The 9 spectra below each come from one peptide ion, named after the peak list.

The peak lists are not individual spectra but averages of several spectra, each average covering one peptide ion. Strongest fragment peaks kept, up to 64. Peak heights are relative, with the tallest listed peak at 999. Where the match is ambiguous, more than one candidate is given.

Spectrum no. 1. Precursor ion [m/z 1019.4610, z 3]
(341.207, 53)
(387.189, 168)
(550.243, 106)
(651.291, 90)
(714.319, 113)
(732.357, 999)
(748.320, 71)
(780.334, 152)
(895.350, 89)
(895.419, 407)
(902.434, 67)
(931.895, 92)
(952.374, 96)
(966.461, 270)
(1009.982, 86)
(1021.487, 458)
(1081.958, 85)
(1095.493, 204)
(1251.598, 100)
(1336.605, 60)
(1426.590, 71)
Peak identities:
732.357  y6
895.419  y7 +Y
966.461  y8 +A
1095.493  y9 +E
1251.598  y11 +GV
387.189  b4
550.243  b5 +Y
651.291  b6 +T
780.334  b7 +E
895.350  b8 +D
952.374  b9 +G
1426.590  b13
Interpretation: TGEVYTEDGVEFVSEYGVEAYPFTPDR 90%
Molecular formula: C138H194N30O49 | Matched intensity: 72% | Residues the ladder does not order: T1-V4, V10-V13, S14-Y16, G17-V18, P22-R27

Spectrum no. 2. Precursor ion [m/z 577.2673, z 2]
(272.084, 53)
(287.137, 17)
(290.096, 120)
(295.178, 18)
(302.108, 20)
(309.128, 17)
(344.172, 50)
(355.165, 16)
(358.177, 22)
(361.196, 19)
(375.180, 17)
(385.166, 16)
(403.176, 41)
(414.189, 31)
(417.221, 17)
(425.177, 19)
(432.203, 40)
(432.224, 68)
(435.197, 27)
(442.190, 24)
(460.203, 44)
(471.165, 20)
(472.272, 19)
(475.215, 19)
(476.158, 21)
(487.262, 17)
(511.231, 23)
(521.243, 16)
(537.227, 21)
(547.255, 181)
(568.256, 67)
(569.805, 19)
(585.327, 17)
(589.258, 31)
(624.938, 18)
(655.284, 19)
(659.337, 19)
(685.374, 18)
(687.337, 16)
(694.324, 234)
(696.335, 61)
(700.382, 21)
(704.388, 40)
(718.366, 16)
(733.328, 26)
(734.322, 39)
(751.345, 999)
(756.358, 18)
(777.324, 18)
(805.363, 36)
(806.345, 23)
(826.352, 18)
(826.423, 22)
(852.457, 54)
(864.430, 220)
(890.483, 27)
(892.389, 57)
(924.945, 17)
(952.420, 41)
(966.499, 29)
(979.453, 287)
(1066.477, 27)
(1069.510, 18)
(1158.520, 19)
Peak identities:
361.196  y2 +WR
432.224  y3 +A
547.255  y4 +D
694.324  y5 +F
751.345  y6 +G
864.430  y7 +L
979.453  y8 +D
1066.477  y9 +S
290.096  b3 +SSD
403.176  b4 +L
460.203  b5 +G
344.172  y2-NH3
733.328  y6-H2O
734.322  y6-NH3
272.084  b3-H2O
385.166  b4-H2O
442.190  b5-H2O
589.258  b6-H2O
375.180  a4
432.203  a5
568.256  prec-H2O²⁺
Interpretation: SSDLGFDAWR 99%
Molecular formula: C51H72N14O17 | Matched intensity: 72% | Residues the ladder does not order: W9-R10

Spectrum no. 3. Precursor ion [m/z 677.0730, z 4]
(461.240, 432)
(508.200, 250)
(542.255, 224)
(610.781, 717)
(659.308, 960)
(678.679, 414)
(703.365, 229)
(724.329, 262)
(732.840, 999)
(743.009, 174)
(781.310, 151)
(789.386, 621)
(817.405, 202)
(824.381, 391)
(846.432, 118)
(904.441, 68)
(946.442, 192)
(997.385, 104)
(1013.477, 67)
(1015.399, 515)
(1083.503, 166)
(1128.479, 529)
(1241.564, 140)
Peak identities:
461.240  y4
703.365  y6 +EI
817.405  y7 +N
946.442  y8 +E
1083.503  y9 +H
542.255  y9²⁺
610.781  y10²⁺ +H
659.308  y11²⁺ +P
732.840  y12²⁺ +F
789.386  y13²⁺ +I
824.381  y22³⁺
1015.399  b10
508.200  b10²⁺
1128.479  b11 +L
1241.564  b12 +I
724.329  y12-NH3²⁺
997.385  b10-H2O
Interpretation: SFDIHGGGEDLIFPHHENEIAQSR 90%
Molecular formula: C118H173N35O39 | Matched intensity: 87% | Protein: Cysteine--tRNA ligase CPS1, chloroplastic/mitochondrial (CPS1, A0A1D6LAG9) | Residues: 284-307 | Protein's organism: Zea mays | Residues the ladder does not order: S1-F2, D3-D10, E19-I20, A21-R24

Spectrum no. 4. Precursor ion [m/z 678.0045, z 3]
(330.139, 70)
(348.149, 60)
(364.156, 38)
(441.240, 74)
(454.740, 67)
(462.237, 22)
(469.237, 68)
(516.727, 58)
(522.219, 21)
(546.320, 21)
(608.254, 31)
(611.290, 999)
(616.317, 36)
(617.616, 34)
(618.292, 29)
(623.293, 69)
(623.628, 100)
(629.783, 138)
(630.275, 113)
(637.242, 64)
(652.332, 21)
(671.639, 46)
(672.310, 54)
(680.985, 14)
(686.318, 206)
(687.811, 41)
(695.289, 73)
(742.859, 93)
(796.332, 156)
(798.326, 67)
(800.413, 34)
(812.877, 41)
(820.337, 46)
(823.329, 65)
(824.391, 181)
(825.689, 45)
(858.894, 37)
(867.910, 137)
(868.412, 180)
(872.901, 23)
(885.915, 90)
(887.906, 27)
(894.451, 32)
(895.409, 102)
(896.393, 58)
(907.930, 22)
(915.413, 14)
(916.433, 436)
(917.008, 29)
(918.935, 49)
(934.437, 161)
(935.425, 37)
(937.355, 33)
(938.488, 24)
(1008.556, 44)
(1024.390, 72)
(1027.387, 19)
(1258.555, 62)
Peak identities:
608.254  y4
695.289  y5 +S
348.149  y5²⁺
796.332  y6 +T
895.409  y7 +V
516.727  y8²⁺ +H
1258.555  y10 +PE
629.783  y10²⁺
686.318  y11²⁺ +L
742.859  y12²⁺ +L
824.391  y13²⁺ +Y
867.910  y14²⁺ +S
916.433  y15²⁺ +P
611.290  y15³⁺
872.901  b15²⁺
858.894  y14-H2O²⁺
907.930  y15-NH3²⁺
672.310  prec-NH3³⁺
364.156  int PEH
630.275  y10²⁺ iso1
868.412  y14²⁺ iso1
Interpretation: SIPSYLLPEHVTSC(cam)C(cam)LR 99%
Molecular formula: C88H142N24O27S2 | Matched intensity: 64% | Residues the ladder does not order: S1-I2, P8-E9, L16-R17

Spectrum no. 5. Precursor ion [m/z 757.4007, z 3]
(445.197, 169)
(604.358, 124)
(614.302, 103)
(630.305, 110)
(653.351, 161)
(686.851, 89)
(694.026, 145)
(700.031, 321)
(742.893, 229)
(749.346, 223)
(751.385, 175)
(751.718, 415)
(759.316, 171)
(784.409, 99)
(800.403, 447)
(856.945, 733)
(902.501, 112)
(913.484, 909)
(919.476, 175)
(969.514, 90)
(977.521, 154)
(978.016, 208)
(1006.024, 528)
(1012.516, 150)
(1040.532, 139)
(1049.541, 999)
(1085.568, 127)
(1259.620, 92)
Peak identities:
604.358  y5
742.893  y13²⁺
800.403  y14²⁺ +D
856.945  y15²⁺ +L
913.484  y16²⁺ +L
977.521  y17²⁺ +Q
1006.024  y18²⁺ +G
1049.541  y19²⁺ +S
700.031  y19³⁺
445.197  b5
1040.532  y19-H2O²⁺
653.351  b7-H2O
751.385  prec-H2O³⁺
751.718  prec-NH3³⁺
978.016  y17²⁺ iso1
Interpretation: TASGQLLDLITTHEGEKDLTK 90%
Molecular formula: C97H164N26O36 | Matched intensity: 77% | Protein: Farnesyl pyrophosphate synthase (FPS, P49353) | Residues: 165-185 | Protein's organism: Zea mays | Residues the ladder does not order: T1-A2, L9-E16, K17-K21

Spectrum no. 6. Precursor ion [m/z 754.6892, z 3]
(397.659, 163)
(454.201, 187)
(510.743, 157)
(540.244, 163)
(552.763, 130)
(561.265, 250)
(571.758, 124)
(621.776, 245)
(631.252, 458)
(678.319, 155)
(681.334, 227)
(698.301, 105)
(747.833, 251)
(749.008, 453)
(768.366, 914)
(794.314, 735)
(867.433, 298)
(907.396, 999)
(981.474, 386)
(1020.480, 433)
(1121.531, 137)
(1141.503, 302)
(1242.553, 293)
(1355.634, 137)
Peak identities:
681.334  y5
768.366  y6 +S
867.433  y7 +V
981.474  y8 +N
1141.503  y9 +C(cam)
1242.553  y10 +T
621.776  y10²⁺
1355.634  y11 +L
678.319  y11²⁺
631.252  b5
794.314  b6 +Y
397.659  b6²⁺
907.396  b7 +I
454.201  b7²⁺
1020.480  b8 +L
510.743  b8²⁺
1121.531  b9 +T
561.265  b9²⁺
698.301  b11²⁺ +C(cam)N
747.833  b12²⁺ +V
749.008  prec-NH3³⁺
Interpretation: RAENC(cam)YILTC(cam)NVSLEYEK 99%
Molecular formula: C96H152N26O33S2 | Matched intensity: 95% | Residues the ladder does not order: R1-C5, L14-K18

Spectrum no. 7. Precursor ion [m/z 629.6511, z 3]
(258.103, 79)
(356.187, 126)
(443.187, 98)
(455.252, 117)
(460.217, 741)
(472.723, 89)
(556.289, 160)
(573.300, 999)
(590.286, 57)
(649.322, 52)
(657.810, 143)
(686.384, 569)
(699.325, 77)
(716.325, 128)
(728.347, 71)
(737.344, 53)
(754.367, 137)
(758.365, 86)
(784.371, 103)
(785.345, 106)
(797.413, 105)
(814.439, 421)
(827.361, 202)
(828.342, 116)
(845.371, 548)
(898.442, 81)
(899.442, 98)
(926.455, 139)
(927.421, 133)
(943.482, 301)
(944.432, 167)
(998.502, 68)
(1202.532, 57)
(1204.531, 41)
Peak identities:
460.217  y4
573.300  y5 +L
686.384  y6 +L
814.439  y7 +Q
943.482  y8 +Q(deam)
356.187  b3 +QIN
455.252  b4 +V
556.289  b5 +T
716.325  b6 +C(cam)
845.371  b7 +E
944.432  b8 +V
443.187  y4-NH3
797.413  y7-NH3
657.810  y11-NH3²⁺
827.361  b7-H2O
828.342  b7-NH3
927.421  b8-NH3
258.103  int Q(deam)Q
Interpretation: QINVTC(cam)EVQ(deam)QLLGNNR 98%
Molecular formula: C77H131N25O28S | Matched intensity: 80% | Protein: ATP synthase subunit beta, chloroplastic (atpB, P00827) | Residues: 58-73 | Protein's organism: Zea mays | Residues the ladder does not order: Q1-N3, G13-R16

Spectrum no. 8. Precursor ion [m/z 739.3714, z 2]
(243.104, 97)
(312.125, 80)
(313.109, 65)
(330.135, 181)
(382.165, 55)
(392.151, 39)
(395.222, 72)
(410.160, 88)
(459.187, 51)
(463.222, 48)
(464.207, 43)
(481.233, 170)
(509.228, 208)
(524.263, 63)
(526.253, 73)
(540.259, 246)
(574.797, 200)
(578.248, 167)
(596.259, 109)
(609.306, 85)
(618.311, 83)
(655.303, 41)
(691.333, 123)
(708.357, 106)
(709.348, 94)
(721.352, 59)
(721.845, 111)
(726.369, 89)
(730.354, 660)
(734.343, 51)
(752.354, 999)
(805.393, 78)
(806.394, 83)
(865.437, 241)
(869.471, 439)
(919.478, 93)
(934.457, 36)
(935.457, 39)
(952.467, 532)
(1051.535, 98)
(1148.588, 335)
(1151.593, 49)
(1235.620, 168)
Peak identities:
395.222  y3 +TFK
524.263  y4 +E
655.303  y5 +M
752.354  y6 +P
865.437  y7 +L
952.467  y8 +S
1051.535  y9 +V
1148.588  y10 +P
574.797  y10²⁺
1235.620  y11 +S
618.311  y11²⁺
243.104  b2 +QN
330.135  b3 +S
526.253  b5 +PV
726.369  b7 +SL
734.343  y6-H2O
934.457  y8-H2O
609.306  y11-H2O²⁺
312.125  b3-H2O
313.109  b3-NH3
410.160  b4-NH3
509.228  b5-NH3
596.259  b6-NH3
708.357  b7-H2O
709.348  b7-NH3
806.394  b8-NH3
730.354  prec-H2O²⁺
459.187  int PMET
935.457  y8-H2O iso1
Interpretation: QNSPVSLPMETFK 99%
Molecular formula: C65H104N16O21S | Matched intensity: 74% | Residues the ladder does not order: Q1-N2, T11-K13

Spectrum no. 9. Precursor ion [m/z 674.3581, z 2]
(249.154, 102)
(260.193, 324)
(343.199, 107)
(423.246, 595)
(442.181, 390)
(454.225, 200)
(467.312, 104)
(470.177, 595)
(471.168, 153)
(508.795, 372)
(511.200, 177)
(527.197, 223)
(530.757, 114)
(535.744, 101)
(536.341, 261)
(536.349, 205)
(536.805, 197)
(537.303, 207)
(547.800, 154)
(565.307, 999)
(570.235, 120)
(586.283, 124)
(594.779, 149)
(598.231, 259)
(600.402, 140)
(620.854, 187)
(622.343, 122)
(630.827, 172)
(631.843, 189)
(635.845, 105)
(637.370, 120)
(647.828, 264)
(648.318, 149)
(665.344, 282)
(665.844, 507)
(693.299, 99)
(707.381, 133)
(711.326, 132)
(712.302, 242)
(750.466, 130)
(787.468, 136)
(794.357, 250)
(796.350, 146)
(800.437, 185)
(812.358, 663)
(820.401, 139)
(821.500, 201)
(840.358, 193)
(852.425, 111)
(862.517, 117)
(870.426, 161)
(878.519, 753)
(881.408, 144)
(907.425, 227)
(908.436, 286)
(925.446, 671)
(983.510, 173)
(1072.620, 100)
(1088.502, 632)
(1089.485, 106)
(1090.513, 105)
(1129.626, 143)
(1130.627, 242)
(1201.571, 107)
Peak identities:
260.193  y2 +LK
423.246  y3 +Y
536.341  y4 +I
637.370  y5 +T
750.466  y6 +L
821.500  y7 +A
878.519  y8 +G
1072.620  y10 +GH
536.805  y10²⁺
1129.626  y11 +G
565.307  y11²⁺
630.827  y12²⁺ +M
470.177  b5
527.197  b6 +G
598.231  b7 +A
711.326  b8 +L
812.358  b9 +T
925.446  b10 +I
1088.502  b11 +Y
1201.571  b12 +L
693.299  b8-H2O
794.357  b9-H2O
907.425  b10-H2O
454.225  b10-H2O²⁺
535.744  b11-H2O²⁺
442.181  a5
570.235  a7
665.344  prec-H2O²⁺
665.844  prec-NH3²⁺
537.303  y10²⁺ iso1
Interpretation: SMGGHGALTIYLK 99%
Molecular formula: C60H98N16O17S | Matched intensity: 64% | Residues the ladder does not order: G4-H5

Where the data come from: The sample material stems from Zea mays. These are CID spectra.